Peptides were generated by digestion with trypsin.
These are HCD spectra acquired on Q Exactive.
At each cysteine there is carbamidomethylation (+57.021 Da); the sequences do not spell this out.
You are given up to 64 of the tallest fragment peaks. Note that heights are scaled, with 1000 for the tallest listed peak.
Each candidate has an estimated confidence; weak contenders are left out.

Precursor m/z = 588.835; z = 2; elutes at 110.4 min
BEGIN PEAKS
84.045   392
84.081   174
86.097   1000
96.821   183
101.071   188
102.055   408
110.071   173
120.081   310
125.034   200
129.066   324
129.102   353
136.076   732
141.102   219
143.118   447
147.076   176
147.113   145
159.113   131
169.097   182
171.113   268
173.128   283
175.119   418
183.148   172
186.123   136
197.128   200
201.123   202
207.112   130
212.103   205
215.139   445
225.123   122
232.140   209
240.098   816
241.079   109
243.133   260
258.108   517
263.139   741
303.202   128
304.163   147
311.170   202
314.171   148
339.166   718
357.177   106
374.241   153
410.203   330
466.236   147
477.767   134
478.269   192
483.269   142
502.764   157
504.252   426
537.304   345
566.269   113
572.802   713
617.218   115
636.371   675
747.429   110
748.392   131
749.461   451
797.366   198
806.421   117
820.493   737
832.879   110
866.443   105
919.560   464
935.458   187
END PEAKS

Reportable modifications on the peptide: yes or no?
No, none.

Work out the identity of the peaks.
147.113 y1, 303.202 y3, 374.241 y4, 537.304 y5, 636.371 y6, 749.461 y7, 820.493 y8, 919.560 y9, 258.108 b2, 357.177 b3, 129.102 y1-H2O, 240.098 b2-H2O, 241.079 b2-NH3, 339.166 b3-H2O, 410.203 b4-H2O, 102.055 a1, 129.066 int. AG, 143.118 int. VA-CO, 171.113 int. VA, 263.139 int. VY, 84.045 imm E-H2O, 84.081 imm K-NH3, 86.097 imm L/I, 101.071 imm Q, 136.076 imm Y

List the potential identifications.
EQVAIVYAGVK
ID confidence: 0.99